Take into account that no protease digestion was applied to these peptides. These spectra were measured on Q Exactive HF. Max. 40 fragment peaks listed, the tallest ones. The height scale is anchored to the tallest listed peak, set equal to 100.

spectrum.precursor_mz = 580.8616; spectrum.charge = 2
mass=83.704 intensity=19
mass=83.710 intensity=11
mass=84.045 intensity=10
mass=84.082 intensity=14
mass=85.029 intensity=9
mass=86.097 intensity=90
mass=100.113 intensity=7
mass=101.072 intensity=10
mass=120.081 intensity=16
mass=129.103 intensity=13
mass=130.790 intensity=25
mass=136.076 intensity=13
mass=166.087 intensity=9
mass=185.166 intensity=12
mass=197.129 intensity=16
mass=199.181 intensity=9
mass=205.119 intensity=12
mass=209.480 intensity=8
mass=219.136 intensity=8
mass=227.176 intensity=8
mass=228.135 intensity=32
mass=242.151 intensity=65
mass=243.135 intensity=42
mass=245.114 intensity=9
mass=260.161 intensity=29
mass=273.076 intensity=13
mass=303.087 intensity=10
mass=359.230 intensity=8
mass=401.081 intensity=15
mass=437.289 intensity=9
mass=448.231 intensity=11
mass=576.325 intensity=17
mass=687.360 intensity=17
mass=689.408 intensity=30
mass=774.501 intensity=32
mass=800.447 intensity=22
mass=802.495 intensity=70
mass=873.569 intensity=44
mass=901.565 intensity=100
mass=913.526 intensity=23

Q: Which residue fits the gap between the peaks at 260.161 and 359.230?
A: A difference of 99.069 is observed; it matches valine (V), residue mass 99.068.

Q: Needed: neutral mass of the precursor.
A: The calculation (m/z − 1.00728) × 2 returns 1159.709 Da.

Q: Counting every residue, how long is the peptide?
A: Peptide length = 9 residues.

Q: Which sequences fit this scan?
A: RYQKLIVQI (0.99)

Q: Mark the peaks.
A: 901.565 is b(7), 86.097 is imm. L/I, 802.495 is b(6), 242.151 is y(2)-H2O, 873.569 is a(7), 243.135 is y(2)-NH3, 774.501 is a(6), 228.135 is VQ internal, 689.408 is b(5), 260.161 is y(2), 576.325 is b(4), 84.082 is imm. K-NH3, 136.076 is imm. Y, 448.231 is b(3), 101.072 is imm. Q, 84.045 is imm. Q-NH3, 199.181 is LI-CO internal, 359.230 is y(3), 227.176 is LI internal

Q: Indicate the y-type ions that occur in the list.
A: y2 and y3.